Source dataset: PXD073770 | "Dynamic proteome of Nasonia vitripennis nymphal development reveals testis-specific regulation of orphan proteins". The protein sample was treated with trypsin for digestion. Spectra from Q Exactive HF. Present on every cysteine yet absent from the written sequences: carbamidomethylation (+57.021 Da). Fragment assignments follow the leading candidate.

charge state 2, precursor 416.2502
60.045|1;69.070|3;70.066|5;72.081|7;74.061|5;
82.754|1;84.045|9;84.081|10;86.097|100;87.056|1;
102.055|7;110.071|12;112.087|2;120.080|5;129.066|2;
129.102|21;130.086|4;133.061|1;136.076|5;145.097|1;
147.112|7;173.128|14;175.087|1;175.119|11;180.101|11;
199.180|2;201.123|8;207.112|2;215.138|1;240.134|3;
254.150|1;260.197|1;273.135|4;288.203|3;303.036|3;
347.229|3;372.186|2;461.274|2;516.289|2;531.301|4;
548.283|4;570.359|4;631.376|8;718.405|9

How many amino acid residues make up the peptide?
Peptide length = 8 residues.

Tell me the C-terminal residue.
Lysine [K].

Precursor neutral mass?
830.486 Da, obtained as 2 × (m/z − 1.00728).

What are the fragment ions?
147.11 y1+ +K, 260.20 y2+ +L, 347.23 y3+ +S, 461.27 y4+ +N, 631.38 y6+ +GI, 718.41 y7+ +S, 201.12 b2+ +IS, 129.10 y1-H2O+, 130.09 y1-NH3+, 240.13 b3-H2O+, 173.13 a2+, 372.19 internal SGIN, 60.05 imm(S), 84.08 imm(K-NH3), 86.10 imm(L/I), 87.06 imm(N)

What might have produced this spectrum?
1) ISGINSLK (99%)

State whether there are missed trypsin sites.
No, none.

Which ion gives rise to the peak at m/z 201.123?
m/z 201.123, ion b2+, the first 2 residues (IS), charge 1+.

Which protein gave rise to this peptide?
Dynein axonemal light chain 1 (A0A7M7QG83), residues 608 to 615; the same sequence is also encoded elsewhere (other genes: 6).